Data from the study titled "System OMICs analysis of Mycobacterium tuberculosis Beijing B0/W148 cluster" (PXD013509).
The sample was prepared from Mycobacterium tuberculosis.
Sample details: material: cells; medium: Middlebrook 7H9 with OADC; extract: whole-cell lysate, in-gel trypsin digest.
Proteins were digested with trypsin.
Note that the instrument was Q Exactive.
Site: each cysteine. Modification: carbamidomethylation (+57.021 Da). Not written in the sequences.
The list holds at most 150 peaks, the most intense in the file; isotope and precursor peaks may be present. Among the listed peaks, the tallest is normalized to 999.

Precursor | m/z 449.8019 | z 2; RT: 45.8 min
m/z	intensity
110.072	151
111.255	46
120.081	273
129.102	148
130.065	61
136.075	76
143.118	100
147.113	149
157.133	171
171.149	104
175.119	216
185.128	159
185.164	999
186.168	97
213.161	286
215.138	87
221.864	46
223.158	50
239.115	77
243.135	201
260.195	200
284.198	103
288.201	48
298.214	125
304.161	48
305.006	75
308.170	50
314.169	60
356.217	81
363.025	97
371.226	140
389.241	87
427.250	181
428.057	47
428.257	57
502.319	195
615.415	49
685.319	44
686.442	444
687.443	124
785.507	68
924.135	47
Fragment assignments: y1-H2O = 129.10, y1 = 147.11, internal AI-CO = 157.13, internal AI = 185.13, a2 = 185.16, a2 iso1 = 186.17, b2 = 213.16, internal IE-CO = 215.14, internal IE = 243.14, y2 = 260.20, b3 = 284.20, internal AII = 298.21, internal IIE = 356.22, y3-H2O = 371.23, y3 = 389.24, y4 = 502.32, y5 = 615.42, y6 = 686.44, y6 iso1 = 687.44, y7 = 785.51
Leading candidate: LVAIIELK (0.99)
PTMs: none
Formula: C43H79N9O11
Precursor mass error: -0.7 ppm
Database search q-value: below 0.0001
Stretches of unproven order: none